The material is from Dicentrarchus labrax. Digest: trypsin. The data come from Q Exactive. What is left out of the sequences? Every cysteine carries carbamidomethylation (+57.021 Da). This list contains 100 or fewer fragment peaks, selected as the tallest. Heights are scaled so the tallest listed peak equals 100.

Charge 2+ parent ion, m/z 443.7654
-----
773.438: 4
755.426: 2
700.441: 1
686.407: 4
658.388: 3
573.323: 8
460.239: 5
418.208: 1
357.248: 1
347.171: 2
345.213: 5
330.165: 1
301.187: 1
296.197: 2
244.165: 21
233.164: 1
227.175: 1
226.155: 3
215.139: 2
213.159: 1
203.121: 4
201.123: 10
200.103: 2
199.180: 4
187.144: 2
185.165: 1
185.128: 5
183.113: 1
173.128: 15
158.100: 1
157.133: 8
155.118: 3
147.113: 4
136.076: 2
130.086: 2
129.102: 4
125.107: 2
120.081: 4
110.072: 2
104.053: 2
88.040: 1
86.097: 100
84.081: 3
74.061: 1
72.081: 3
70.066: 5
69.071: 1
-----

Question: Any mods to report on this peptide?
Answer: No modifications to list.

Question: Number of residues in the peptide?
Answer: A total of 8 residues.

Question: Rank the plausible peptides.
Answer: LSIIDTPK [very strong]

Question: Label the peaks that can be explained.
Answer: 70.066 [P immonium], 74.061 [T immonium], 84.081 [K-NH3 immonium], 86.097 [L/I immonium], 88.040 [D immonium], 129.102 [y1-H2O], 130.086 [y1-NH3], 147.113 [y1], 173.128 [a2], 183.113 [b2-H2O], 199.180 [internal-II-CO], 201.123 [b2], 226.155 [y2-H2O], 227.175 [internal-II], 244.165 [y2], 296.197 [b3-H2O], 330.165 [internal-IDT], 345.213 [y3], 460.239 [y4], 573.323 [y5], 686.407 [y6], 755.426 [y7-H2O], 773.438 [y7]